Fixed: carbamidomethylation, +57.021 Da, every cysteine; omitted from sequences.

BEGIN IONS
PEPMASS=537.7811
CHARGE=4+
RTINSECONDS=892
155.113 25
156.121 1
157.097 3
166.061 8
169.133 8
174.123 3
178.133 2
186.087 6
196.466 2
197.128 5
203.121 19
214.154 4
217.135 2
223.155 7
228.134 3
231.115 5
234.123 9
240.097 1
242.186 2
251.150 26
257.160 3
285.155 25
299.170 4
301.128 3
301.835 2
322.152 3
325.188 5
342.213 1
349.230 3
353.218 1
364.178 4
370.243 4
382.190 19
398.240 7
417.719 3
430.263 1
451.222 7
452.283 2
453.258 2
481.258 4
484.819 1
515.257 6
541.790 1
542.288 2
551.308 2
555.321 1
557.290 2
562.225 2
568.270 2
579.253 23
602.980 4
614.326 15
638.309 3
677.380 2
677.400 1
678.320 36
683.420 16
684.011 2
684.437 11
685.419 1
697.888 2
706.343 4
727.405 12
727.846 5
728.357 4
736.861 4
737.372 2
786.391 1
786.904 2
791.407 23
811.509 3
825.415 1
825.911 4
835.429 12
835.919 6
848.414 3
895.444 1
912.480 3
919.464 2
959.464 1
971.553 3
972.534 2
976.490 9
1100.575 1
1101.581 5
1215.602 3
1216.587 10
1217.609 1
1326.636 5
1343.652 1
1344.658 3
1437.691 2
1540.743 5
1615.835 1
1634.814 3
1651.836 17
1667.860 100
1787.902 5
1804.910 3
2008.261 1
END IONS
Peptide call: VMLHPVQQDECKPRPSVK (high)
PTMs: only the fixed ones
Formula: C92H154N28O27S2
Calculated mass: 2147.0980 Da
Backbone bonds with an ion: 11 of 17
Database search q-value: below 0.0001
Protein's organism: Sordaria macrospora
Observed mass: 2147.095 Da
Stretches of unproven order: V1-M2, P5-V6, P13-R14, P15-K18
Peak labels: a(2) (203.121); b(2) (231.115); internal PVQ (325.188); y(6)²⁺ (342.213); internal MLH (382.190); y(4) (430.263); b(4) (481.258); y(9)-H2O²⁺ (541.790); y(9)-NH3²⁺ (542.288); internal PVQQD (568.270); b(6) (677.380); y(6) (683.420); y(12)-NH3²⁺ (727.846); y(7) (811.509); y(14)-H2O²⁺ (825.415); y(14)-NH3²⁺ (825.911); y(8) (971.553); y(9) (1100.575); y(10) (1215.602); y(11)-NH3 (1326.636); y(11) (1343.652); y(14) (1667.860); y(15)-NH3 (1787.902); y(15) (1804.910)
Likely also present: VGQIVQEM[Oxidation]R, 2+, precursor 538.28. Ions: b(2) (157.097); b(3) (285.155); y(2) (322.152); b(4) (398.240); y(4) (579.253); y(5) (678.320); y(6) (791.407); y(7) (919.464); y(8) (976.490)

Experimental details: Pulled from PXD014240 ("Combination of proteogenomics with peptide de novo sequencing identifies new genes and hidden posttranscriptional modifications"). The sample was sourced from Sordaria macrospora. Recorded for this sample: strain: R19027 (wild type); genotype: wild type; genome: PRJNA391581; material: mycelium; time: 7 days; medium: BMM liquid medium; method: trypsin digestion, pH 8. Protein digestion was performed with trypsin.